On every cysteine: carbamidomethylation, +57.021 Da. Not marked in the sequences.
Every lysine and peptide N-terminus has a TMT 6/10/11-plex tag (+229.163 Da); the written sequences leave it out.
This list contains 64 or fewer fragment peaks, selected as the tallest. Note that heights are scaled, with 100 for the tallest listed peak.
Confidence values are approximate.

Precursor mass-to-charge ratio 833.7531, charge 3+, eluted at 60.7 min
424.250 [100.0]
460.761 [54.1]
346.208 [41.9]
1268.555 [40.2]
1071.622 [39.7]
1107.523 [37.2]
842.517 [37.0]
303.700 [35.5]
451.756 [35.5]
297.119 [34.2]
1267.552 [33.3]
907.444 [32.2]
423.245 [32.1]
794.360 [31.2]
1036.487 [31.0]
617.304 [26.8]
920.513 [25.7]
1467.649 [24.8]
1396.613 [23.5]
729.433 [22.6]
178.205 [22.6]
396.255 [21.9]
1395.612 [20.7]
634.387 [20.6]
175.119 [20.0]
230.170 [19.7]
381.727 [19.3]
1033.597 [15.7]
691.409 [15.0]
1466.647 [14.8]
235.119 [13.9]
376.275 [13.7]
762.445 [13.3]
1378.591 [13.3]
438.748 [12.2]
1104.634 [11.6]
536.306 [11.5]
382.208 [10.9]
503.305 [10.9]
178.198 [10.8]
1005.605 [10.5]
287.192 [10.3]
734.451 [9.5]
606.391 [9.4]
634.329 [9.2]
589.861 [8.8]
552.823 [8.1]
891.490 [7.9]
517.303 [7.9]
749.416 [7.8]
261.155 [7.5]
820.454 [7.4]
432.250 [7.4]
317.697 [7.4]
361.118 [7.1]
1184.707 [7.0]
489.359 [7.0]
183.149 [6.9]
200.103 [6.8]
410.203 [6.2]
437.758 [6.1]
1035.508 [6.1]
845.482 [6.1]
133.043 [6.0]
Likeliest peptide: GHPLGATGLAQCAELCW[Dioxidation]QLR
Probability: 85%
Mods: dioxidation on W17 | Elemental formula: C104[13C]4H172N31[15N]O32S2 | Species: Mus musculus | Measured neutral mass: 2498.237 Da
Annotation: y1 at 175.12 | y4 at 634.33 | y5 at 794.36 | y6 at 907.44 | y7 at 1036.49 | y8 at 1107.52 | y9 at 1267.55 | y10 at 1395.61 | y11 at 1466.65 | b1 at 287.19 | b2 at 424.25 | b3(2+) at 261.16 | b4 at 634.39 | b4(2+) at 317.70 | b5 at 691.41 | b5(2+) at 346.21 | b6 at 762.45 | b6(2+) at 381.73 | b7(2+) at 432.25 | b8 at 920.51 | b8(2+) at 460.76 | b9 at 1033.60 | b9(2+) at 517.30 | b10 at 1104.63 | b10(2+) at 552.82 | y4-NH3 at 617.30 | y10-NH3 at 1378.59 | b7-H2O at 845.48 | b7-H2O(2+) at 423.25 | b8-H2O(2+) at 451.76 | a2 at 396.26 | a4 at 606.39 | a6 at 734.45 | a9 at 1005.61 | int AQ at 200.10 | int HP at 235.12 | int CAE at 361.12 | immonium C(cam) at 133.04 | intact tag at 230.17 | y9 iso1 at 1268.56 | y10 iso1 at 1396.61 | y11 iso1 at 1467.65

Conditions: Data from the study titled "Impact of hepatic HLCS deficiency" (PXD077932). Material from Mus musculus was analysed. Sample conditions: run type: fraction series; material: liver; genotype: Hlcs floxed; time: 24 h fasted; tmt mix: eGFP-injected control and iCre-injected Hlcs liver knockout; fraction: 7. The sample was digested using trypsin. Instrument: Orbitrap Fusion Lumos; fragmentation: HCD.